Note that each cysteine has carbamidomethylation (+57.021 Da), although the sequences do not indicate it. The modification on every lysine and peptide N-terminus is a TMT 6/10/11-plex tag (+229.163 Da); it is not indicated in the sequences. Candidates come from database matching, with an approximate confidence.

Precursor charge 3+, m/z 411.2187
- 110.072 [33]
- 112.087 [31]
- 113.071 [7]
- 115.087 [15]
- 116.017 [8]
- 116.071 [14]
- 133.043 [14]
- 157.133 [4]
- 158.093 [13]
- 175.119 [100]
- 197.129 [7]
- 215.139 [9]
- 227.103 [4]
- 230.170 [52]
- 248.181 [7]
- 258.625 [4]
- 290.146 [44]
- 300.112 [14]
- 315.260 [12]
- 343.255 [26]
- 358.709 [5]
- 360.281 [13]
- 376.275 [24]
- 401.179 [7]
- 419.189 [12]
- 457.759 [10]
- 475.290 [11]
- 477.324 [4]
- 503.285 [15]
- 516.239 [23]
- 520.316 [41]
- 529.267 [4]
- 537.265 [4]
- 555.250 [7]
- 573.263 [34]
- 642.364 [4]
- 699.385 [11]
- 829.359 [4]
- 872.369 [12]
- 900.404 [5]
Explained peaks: y1 (175.119) | intact tag (230.170) | y2 (290.146) | y5 (573.263) | Imm-R-NH3 (112.087) | b1 (343.255) | y4 (516.239) | b2 (503.285) | Imm-C(cam) (133.043) | y1-NH3 (158.093) | y3 (419.189) | a1 (315.260) | y7-NH3 (872.369) | a2 (475.290) | b4-NH3 (699.385) | y5-H2O (555.250) | y3-H2O (401.179) | b4(2+) (358.709) | b3-NH3 (642.364) | b7(2+) (529.267) | y4(2+) (258.625) | internal PE (227.103)
Match: LCRGPEDR
Probability correct: 0.99
Mods: only the fixed ones
Elemental formula: C47[13C]4H87N16[15N]O16S
Monoisotopic mass: 1230.6342 Da
Mass error: +0.1 ppm
Bond coverage: 7 of 7
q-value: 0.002
Organism: Homo sapiens

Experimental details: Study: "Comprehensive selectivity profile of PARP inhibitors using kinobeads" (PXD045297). The origin of the sample is Homo sapiens. Kinobeads competition pull-down with PARP inhibitors (olaparib, talazoparib, niraparib) in a lysate mix of human cell lines and placenta, in a 9-point dose-response with TMT quantification. The aim is to find kinase off-targets of each inhibitor. Conditions of this sample: material: lysate mix of HEK293, K-562, HepG2 cells and placenta; method: kinobeads pull-down, TMT labelled. The proteins had been digested by trypsin.